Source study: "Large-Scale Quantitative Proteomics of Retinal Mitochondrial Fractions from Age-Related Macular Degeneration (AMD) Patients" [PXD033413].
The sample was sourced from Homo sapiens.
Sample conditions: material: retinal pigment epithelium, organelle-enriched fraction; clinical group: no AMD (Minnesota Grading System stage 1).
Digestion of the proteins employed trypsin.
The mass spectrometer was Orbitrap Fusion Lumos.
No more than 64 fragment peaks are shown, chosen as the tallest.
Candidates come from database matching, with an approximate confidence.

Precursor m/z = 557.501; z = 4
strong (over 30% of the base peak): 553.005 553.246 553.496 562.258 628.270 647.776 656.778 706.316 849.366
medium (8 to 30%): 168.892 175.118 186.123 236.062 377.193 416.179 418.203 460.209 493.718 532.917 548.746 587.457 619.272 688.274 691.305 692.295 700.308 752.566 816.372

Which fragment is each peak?
ion	m/z
y1	175.118
internal GK	186.123
y9-18(2+)	416.179
y4	418.203
b13(3+)	460.209
y10(2+)	493.718
y17(3+)	532.917
prec-18(4+)	553.005
prec-17(4+)	553.246
prec-17(4+) M+1	553.496
y6	562.258
y13-18(2+)	619.272
y13(2+)	628.270
y14-18(2+)	647.776
y14(2+)	656.778
b6	688.274
y7	691.305
y21(3+)	700.308
y15(2+)	706.316
b7	816.372
y9	849.366

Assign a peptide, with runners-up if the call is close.
1. KEDEEGKVGPGN(+0.98)HGTEGSGGER	strong

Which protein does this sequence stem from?
Translocation protein SEC62 (SEC62, Q99442), residues 318 to 339.

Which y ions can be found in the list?
y1, y4, y6, y7, y9, y10, y13, y14, y15, y17 and y21.

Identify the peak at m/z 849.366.
The ion y9 gives the peak at m/z 849.366; it corresponds to the last 9 residues (GTEGSGGER), charge 1+.